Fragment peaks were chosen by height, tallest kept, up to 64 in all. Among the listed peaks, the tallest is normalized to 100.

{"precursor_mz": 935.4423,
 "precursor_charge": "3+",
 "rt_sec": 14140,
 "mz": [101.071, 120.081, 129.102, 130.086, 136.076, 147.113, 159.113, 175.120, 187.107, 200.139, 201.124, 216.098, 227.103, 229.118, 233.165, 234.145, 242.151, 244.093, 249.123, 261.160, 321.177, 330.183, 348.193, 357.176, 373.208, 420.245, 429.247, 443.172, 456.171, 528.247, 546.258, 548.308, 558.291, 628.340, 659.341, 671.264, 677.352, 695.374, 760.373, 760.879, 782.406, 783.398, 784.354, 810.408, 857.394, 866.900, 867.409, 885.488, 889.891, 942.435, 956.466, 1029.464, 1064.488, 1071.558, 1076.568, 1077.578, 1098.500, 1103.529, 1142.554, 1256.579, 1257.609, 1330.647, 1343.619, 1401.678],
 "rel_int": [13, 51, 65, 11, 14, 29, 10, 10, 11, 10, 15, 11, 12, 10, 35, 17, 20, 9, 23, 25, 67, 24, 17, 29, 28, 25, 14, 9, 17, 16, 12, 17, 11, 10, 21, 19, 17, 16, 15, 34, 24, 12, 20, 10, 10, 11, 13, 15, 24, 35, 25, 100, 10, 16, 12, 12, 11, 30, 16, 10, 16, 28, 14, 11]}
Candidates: {"FLSVETPENDSQLSNISC(+57.02)SFQVSSK selected as M+1": "fairly confident"}
PTMs: carbamidomethylation on C18
Chemical formula: C119H187N31O45S
Theoretical neutral mass: 2802.3018 Da
Cleavages seen: 15 of 24
Taxon: Homo sapiens
Order taken from the database: F1-L2, V4-T6, P7-L13
Matched peaks: 147.113 [y1 +K], 234.145 [y2 +S], 321.177 [y3 +S], 420.245 [y4 +V], 548.308 [y5 +Q], 695.374 [y6 +F], 782.406 [y7 +S], 942.435 [y8 +C(+57.02)], 1029.464 [y9 +S], 1142.554 [y10 +I], 1256.579 [y11 +N], 1343.619 [y12 +S], 261.160 [b2 +FL], 348.193 [b3 +S], 677.352 [b6 +VET], 129.102 [y1-H2O], 130.086 [y1-NH3], 330.183 [b3-H2O], 429.247 [b4-H2O], 558.291 [b5-H2O], 659.341 [b6-H2O], 233.165 [a2], 159.113 [internal SV-CO], 187.107 [internal SV], 201.124 [internal LS], 216.098 [internal SQ], 227.103 [internal PE], 229.118 [internal VE], 242.151 [internal QL], 244.093 [internal EN], 456.171 [internal PEND], 671.264 [internal PENDSQ], 101.071 [imm. Q], 120.081 [imm. F]

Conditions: Taxon: Homo sapiens. Recorded for this sample: material: cell line; strain: PEO4. Cleaved with trypsin. Fragmentation | HCD.